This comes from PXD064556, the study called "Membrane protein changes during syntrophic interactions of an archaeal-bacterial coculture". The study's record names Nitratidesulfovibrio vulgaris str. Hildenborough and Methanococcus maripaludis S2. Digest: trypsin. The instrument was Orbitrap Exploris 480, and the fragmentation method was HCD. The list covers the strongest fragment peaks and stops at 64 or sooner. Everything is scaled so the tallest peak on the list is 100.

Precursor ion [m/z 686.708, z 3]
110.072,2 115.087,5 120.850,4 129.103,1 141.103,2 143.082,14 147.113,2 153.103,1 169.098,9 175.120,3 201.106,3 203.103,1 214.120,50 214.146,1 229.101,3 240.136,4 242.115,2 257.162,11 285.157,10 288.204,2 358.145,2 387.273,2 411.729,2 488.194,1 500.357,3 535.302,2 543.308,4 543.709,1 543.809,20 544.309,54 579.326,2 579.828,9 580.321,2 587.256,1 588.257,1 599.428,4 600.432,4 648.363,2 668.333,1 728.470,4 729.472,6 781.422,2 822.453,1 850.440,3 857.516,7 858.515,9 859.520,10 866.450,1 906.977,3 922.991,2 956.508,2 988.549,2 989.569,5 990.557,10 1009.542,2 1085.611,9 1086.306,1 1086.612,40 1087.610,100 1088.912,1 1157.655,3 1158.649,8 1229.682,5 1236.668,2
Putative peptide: DRPLGELLDQVHPNDLVK
ID confidence: 90%
Lower-ranked matches: none in contention
Monoisotopic mass: 2057.0906 Da; Matched intensity: 5%; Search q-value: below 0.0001; Taxon: Nitratidesulfovibrio vulgaris
What each peak is: H immonium (110.072), y1-18 (129.103), y1 (147.113), y7^2 (411.729), y17^3 (648.363), b6 (668.333), b7 (781.422), y7 (822.453), b15^2 (850.440), b16^2 (906.977), b17^2 (956.508), b9 (1009.542), b11 (1236.668)
Probably mixed in: AAAAPMEEVIVLR [z=2] - b2 (143.082), y1 (175.120), b3 (214.120), b4 (285.157), y2 (288.204), y3 (387.273), y4 (500.357), y5 (599.428), y6 (728.470), y7 (857.516), y9 (1085.611)